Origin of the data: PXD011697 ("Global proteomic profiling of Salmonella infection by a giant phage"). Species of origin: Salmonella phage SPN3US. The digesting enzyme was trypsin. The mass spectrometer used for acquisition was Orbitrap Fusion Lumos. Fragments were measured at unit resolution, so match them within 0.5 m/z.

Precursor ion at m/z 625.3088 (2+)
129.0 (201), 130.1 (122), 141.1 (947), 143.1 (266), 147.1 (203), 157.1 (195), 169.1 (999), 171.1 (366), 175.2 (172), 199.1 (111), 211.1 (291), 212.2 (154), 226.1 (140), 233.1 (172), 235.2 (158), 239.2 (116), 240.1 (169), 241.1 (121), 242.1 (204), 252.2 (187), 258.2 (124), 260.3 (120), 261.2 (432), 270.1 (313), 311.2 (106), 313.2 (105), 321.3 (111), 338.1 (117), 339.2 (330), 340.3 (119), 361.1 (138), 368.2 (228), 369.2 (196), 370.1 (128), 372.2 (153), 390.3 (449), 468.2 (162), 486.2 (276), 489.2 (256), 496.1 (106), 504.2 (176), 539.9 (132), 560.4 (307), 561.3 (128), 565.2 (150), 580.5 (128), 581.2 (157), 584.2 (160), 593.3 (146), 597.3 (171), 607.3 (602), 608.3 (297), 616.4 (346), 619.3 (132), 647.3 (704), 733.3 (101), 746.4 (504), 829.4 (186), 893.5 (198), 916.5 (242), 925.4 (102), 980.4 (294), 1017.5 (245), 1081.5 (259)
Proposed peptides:
* (+26.02)-AATSM(+15.99)VSAVEGGK (prob. 80%)
Observed mass: 1248.603 Da
Fragment matches:
129.0 201 y1-H2O
130.1 122 n/a
141.1 947 a2
143.1 266 n/a
147.1 203 y1
157.1 195 n/a
169.1 999 b2
171.1 366 n/a
175.2 172 n/a
199.1 111 n/a
211.1 291 n/a
212.2 154 n/a
226.1 140 n/a
233.1 172 n/a
235.2 158 n/a
239.2 116 n/a
240.1 169 n/a
241.1 121 n/a
242.1 204 a3
252.2 187 b3-H2O
258.2 124 n/a
260.3 120 n/a
261.2 432 y3
270.1 313 b3
311.2 106 n/a
313.2 105 n/a
321.3 111 n/a
338.1 117 n/a
339.2 330 b4-H2O
340.3 119 n/a
361.1 138 n/a
368.2 228 n/a
369.2 196 n/a
370.1 128 n/a
372.2 153 y4-H2O
390.3 449 y4
468.2 162 n/a
486.2 276 b5-H2O
489.2 256 y5
496.1 106 n/a
504.2 176 b5
539.9 132 n/a
560.4 307 y6
561.3 128 y6 M+1
565.2 150 n/a
580.5 128 n/a
581.2 157 n/a
584.2 160 n/a
593.3 146 n/a
597.3 171 n/a
607.3 602 n/a
608.3 297 n/a
616.4 346 prec-H2O²⁺
619.3 132 n/a
647.3 704 y7
733.3 101 a8
746.4 504 y8
829.4 186 n/a
893.5 198 y9
916.5 242 n/a
925.4 102 n/a
980.4 294 y10
1017.5 245 n/a
1081.5 259 y11